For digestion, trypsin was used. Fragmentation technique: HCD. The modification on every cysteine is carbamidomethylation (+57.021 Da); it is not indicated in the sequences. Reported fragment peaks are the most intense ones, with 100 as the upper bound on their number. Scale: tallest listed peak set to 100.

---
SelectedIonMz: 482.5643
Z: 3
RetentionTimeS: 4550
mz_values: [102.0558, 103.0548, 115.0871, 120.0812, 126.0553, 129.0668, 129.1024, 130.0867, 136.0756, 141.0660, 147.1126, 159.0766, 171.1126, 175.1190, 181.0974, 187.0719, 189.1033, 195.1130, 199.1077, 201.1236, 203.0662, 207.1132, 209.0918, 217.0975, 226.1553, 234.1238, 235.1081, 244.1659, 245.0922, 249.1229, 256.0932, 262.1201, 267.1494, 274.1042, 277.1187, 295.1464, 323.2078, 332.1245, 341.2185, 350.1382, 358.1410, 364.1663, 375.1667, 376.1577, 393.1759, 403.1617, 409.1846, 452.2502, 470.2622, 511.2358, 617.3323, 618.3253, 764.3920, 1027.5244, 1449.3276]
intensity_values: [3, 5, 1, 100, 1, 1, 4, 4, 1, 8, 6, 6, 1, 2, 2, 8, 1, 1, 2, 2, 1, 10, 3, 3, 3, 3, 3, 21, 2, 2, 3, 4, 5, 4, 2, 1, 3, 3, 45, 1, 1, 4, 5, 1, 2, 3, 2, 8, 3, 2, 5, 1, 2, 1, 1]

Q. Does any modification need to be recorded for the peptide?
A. None.

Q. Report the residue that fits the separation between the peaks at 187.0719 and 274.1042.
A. They sit 87.0323 apart, and that matches serine (S) (residue mass 87.0320).

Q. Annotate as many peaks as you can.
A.
y1 +K 147.1126
y2 +P 244.1659
y3 +P 341.2185
y3(2+) 171.1126
y4 +E 470.2622
y5 +F 617.3323
y6 +F 764.3920
b2 +AD 187.0719
b3 +S 274.1042
y1-H2O 129.1024
y1-NH3 130.0867
y2-H2O 226.1553
y3-H2O 323.2078
y4-H2O 452.2502
b3-H2O 256.0932
b4-H2O 403.1617
a2 159.0766
internal PP 195.1130
internal DS 203.0662
internal SF-CO 207.1132
internal SF-H2O 217.0975
internal FN-CO 234.1238
internal SF 235.1081
internal FE-CO 249.1229
internal FN 262.1201
internal FF-CO 267.1494
internal FE 277.1187
internal FF 295.1464
internal DSF-H2O 332.1245
internal DSF 350.1382
internal FFN 409.1846
immonium E 102.0558
immonium F 120.0812

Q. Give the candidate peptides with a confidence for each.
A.
1. ADSFFNFFEPPK, very strong

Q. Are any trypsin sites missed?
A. The peptide contains none.

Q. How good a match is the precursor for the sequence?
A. The computed m/z is 482.5627; the error is therefore +3.3 ppm.

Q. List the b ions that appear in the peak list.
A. b2 and b3.

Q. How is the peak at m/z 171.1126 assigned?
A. The ion observed at m/z 171.1126 is y3(2+). It represents the last 3 residues (PPK), charge 2+.